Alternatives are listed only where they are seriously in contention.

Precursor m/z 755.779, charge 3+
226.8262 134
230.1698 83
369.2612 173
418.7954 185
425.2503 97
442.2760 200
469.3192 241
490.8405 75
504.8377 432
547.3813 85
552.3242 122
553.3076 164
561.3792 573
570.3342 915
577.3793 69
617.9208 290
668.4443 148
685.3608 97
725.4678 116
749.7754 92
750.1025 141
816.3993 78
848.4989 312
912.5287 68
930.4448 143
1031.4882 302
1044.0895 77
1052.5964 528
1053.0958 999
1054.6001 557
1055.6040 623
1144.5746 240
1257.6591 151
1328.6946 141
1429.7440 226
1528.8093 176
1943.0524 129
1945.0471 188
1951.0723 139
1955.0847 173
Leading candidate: [TMTpro]-K[TMTpro]VTALLTNMDQPLGR
P(correct): 0.99
Molecular formula: C87[13C]14H175N23[15N]4O28S | Matched intensity: 59% | Backbone bonds with an ion: 11 of 14 | Source protein: thymidine phosphorylase (pdp, Q6MGR7) | Species: Bdellovibrio bacteriovorus | Precursor neutral mass: 2264.315 Da | Order not shown by the fragments: P12-R15
Fragment matches: 369.2612 is b1^2+, 418.7954 is b2^2+, 425.2503 is y4-NH3, 442.2760 is y4, 469.3192 is b3^2+, 504.8377 is b4^2+, 553.3076 is y5-NH3, 561.3792 is b5^2+, 570.3342 is y5, 617.9208 is b6^2+, 668.4443 is b7^2+, 685.3608 is y6, 725.4678 is b8^2+, 749.7754 is parent-H2O^3+, 750.1025 is parent-NH3^3+, 816.3993 is y7, 848.4989 is b10^2+, 912.5287 is b11^2+, 930.4448 is y8, 1031.4882 is y9, 1144.5746 is y10, 1257.6591 is y11, 1328.6946 is y12, 1429.7440 is y13, 1528.8093 is y14

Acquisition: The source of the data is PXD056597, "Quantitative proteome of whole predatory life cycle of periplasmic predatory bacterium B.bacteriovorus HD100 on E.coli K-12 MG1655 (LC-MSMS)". Sample source (organism): Bdellovibrio bacteriovorus HD100. Proteolysis: trypsin. The mass spectrometer used for acquisition was Orbitrap Fusion Lumos.